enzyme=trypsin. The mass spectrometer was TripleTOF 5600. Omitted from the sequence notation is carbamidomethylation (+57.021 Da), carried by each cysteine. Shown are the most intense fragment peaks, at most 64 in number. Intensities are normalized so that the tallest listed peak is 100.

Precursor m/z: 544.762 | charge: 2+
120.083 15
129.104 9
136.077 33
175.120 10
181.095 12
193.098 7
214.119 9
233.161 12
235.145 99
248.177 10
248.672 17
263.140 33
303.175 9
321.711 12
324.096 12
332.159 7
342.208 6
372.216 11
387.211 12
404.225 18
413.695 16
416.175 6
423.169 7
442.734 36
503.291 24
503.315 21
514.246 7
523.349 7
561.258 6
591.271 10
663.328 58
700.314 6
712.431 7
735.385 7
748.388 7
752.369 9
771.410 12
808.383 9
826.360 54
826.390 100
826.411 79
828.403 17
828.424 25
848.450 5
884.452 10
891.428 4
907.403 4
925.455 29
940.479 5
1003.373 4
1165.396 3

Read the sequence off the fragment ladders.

Charge 2+ and m/z 544.762 put the neutral mass of the precursor at 1087.509 Da.

Start at 19.018 (water plus a proton) and follow the y series from the C-terminus:
y1 175.120: +156.102 = R
y2 303.175: +128.055 = Q
y3 404.225: +101.050 = T
y4 503.291: +99.066 = V
y5 663.328: +160.037 = C(+57.02)
y6 826.390: +163.062 = Y
y7 925.455: +99.065 = V
Remainder from the last y ion to MH+: 163.06 = Y

Peptide: YVYCVTQR | calculated mass: 1087.512 Da.

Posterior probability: 0.99
Peaks accounted for: 826.390 is y6; 235.145 is a2; 663.328 is y5; 136.077 is imm(Y); 263.140 is b2; 925.455 is y7; 503.291 is y4; 404.225 is y3; 413.695 is y6++; 175.120 is y1; 303.175 is y2; 808.383 is y6-H2O; 423.169 is int. VYC